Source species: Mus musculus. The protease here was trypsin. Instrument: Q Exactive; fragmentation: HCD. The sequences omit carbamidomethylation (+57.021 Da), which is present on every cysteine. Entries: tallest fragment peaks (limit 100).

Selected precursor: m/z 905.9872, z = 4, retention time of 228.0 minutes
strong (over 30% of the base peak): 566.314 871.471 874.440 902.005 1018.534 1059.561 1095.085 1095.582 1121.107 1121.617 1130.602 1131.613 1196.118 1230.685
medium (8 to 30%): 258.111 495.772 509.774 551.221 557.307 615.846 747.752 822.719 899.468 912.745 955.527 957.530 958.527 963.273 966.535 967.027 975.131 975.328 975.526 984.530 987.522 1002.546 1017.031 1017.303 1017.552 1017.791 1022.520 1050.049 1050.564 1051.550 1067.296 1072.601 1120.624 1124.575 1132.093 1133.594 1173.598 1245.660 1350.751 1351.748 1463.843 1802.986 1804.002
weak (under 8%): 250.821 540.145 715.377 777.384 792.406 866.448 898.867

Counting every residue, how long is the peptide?
Length: 32 residues.

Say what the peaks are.
551.221 y4, 777.384 y6 +LL, 874.440 y7 +P, 987.522 y8 +L, 1124.575 y9 +H, 1350.751 y11 +IL, 1463.843 y12 +I, 1802.986 y15 +PLE, 902.005 y15^2, 966.535 y16^2 +E, 1059.561 y18^2 +DA, 1095.085 y19^2 +A, 1130.602 y20^2 +A, 1196.118 y21^2 +M, 1245.660 y22^2 +V, 871.471 b8, 1018.534 b9 +F, 509.774 b9^2, 1131.613 b10 +I, 566.314 b10^2, 1230.685 b11 +V, 615.846 b11^2, 957.530 y16-H2O^2, 1050.564 y18-H2O^2, 557.307 b10-H2O^2, 258.111 AAD internal, 1095.582 y19^2 iso1, 1351.748 y11 iso1, 1804.002 y15 iso1

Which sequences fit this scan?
{"TLNRGISEFIVMAADAEPLEIILHLPLLCEDK": "99%"}

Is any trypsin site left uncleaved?
1 (after R4).